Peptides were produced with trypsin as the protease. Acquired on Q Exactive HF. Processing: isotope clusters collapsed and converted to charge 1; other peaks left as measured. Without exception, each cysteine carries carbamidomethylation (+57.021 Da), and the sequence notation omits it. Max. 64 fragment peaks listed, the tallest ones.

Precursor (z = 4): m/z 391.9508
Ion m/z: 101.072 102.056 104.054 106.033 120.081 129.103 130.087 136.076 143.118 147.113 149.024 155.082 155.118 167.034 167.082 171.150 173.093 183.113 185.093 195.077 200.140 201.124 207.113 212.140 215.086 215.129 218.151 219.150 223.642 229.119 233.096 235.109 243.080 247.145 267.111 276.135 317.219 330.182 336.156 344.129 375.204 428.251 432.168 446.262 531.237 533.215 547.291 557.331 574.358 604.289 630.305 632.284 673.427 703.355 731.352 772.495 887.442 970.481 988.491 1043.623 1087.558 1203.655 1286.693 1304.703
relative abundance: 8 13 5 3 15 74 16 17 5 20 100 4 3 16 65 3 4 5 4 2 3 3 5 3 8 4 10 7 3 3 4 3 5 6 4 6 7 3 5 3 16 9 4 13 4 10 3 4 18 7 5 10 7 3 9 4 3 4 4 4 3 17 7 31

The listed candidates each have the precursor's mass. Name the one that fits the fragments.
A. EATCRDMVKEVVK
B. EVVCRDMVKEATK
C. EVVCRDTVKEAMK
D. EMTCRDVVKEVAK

D, that is, EMTCRDVVKEVAK. Matching the b and y ions to the spectrum gives 1 for A, 2 for B, 3 for C and 10 for D.

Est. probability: 99%
Fragment assignments:
102.056 a1
104.054 Imm-M
129.103 y1-H2O
130.087 y1-NH3
147.113 y1
200.140 y2-H2O
201.124 y2-NH3
218.151 y2
233.096 a2
243.080 b2-H2O
317.219 y3
344.129 b3-H2O
428.251 y4-H2O
432.168 internal CRD
446.262 y4
531.237 internal CRDV
533.215 internal TCRD
557.331 y5-NH3
574.358 y5
673.427 y6
772.495 y7
1043.623 y9
1203.655 y10
1286.693 y11-H2O
1304.703 y11